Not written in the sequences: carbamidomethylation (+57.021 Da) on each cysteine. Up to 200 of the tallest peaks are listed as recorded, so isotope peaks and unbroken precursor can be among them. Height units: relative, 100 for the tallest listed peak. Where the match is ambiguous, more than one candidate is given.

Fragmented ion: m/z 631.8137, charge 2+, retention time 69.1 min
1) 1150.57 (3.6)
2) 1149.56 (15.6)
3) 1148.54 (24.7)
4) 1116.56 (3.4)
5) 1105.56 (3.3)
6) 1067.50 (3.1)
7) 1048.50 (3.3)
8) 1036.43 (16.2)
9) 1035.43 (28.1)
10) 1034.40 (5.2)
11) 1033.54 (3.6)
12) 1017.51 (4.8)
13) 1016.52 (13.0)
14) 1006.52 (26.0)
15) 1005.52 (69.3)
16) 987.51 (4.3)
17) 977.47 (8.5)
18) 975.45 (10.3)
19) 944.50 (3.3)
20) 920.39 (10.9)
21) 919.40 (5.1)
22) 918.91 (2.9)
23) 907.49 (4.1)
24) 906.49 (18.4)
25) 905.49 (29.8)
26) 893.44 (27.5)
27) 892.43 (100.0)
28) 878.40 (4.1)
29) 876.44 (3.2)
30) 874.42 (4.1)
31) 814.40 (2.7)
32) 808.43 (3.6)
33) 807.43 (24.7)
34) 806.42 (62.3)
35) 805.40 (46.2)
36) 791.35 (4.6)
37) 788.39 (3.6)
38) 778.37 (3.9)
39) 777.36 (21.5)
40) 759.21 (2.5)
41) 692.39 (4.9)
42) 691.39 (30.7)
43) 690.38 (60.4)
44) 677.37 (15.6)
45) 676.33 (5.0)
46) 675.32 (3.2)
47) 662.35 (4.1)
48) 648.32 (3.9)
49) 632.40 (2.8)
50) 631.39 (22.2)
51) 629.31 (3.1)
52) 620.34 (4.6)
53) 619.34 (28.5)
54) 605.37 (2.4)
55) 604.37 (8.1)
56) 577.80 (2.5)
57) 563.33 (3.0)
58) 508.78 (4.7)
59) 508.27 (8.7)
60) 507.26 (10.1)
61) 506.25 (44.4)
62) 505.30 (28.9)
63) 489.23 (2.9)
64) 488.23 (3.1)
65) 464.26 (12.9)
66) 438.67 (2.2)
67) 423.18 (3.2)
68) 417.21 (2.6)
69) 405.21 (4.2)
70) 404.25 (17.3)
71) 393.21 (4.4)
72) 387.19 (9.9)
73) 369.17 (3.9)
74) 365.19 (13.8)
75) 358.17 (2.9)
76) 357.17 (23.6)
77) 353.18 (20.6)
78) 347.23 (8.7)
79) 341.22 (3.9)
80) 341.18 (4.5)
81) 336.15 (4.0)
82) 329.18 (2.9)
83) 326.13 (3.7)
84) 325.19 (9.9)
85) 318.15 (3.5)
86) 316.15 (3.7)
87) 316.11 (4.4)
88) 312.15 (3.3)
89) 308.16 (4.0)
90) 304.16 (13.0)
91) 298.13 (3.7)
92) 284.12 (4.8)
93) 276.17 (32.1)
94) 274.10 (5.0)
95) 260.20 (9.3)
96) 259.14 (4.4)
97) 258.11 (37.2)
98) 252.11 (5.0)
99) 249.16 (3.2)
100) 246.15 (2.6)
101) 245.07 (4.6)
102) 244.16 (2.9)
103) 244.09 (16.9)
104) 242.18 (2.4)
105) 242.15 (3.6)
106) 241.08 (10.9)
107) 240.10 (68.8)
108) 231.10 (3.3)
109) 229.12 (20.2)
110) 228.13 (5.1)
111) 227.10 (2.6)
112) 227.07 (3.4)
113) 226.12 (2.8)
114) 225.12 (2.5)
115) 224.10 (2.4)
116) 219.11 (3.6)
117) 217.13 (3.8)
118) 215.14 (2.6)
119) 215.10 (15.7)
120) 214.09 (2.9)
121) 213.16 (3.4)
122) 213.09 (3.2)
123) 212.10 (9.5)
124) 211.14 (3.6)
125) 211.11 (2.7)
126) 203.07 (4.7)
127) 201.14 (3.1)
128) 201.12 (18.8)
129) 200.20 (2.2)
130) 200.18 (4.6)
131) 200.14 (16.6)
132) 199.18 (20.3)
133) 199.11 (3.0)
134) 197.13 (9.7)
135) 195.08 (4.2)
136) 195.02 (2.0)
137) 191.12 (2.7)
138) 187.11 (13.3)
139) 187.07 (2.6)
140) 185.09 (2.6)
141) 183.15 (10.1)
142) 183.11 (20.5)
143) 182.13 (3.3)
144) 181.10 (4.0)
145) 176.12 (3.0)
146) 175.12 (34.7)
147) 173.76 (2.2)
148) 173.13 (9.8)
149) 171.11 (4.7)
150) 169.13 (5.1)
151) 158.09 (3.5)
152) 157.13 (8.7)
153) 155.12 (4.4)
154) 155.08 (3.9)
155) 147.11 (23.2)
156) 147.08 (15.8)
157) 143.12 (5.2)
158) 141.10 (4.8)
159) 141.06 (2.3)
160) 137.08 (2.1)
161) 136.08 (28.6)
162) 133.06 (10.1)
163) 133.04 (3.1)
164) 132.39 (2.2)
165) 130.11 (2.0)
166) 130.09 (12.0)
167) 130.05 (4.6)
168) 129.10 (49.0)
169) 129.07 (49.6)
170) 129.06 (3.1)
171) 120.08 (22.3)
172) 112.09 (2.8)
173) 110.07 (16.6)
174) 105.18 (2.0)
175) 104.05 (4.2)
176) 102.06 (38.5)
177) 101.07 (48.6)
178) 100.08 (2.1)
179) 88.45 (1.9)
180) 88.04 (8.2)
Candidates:
1) EQLSDAITETR, 0.99
Modifications: none; Formula: C51H87N15O22; Mass error: -1.7 ppm; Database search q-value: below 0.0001; Source protein: CHCHD3 (MEDL_54323, A0A8S3UF83); Location: 50-60; Protein's organism: Mytilus edulis; Neutral mass: 1261.613 Da; Residues whose order the peaks leave open: E1-Q2
Fragment ions:
892.43: y8
1005.52: y9
240.10: b2-H2O
690.38: y6
101.07: immonium Q
805.40: y7
506.25: y4
102.06: a1
258.11: b2
175.12: y1
276.17: y2
619.34: y5
893.44: y8 iso1
1006.52: y9 iso1
353.18: b3-H2O
241.08: b2-NH3
507.26: y4 iso1
387.19: int. LSDA
88.04: immonium D
274.10: int. SDA
620.34: y5 iso1
259.14: y2-NH3
987.51: y9-H2O
405.21: y3
874.42: y8-H2O
316.15: int. LSD
158.09: y1-NH3
1116.56: y10-NH3
176.12: y1 iso1
329.18: int. QLS
489.23: y4-NH3
112.09: immonium R-NH3
Probable second peptide in the scan: IDQVDSVTGSLK, 2+, precursor 631.33. Ions: y1 147.11, b2 229.12, y2 260.20, y3 347.23, b3 357.17, y4 404.25, y5 505.30, y6 604.37, y7 691.39, y8 806.42, y9 905.49, y10 1033.54

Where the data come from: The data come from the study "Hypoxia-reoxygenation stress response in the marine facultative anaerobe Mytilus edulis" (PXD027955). The sample was obtained from Mytilus edulis. Experimental condition: material: digestive gland mitochondria; extract: phosphoprotein enrichment; treatment: hypoxia-reoxygenation (10 min anoxia, 15 min reoxygenation). The peptides come from proteins digested with trypsin. Data acquired on Q Exactive.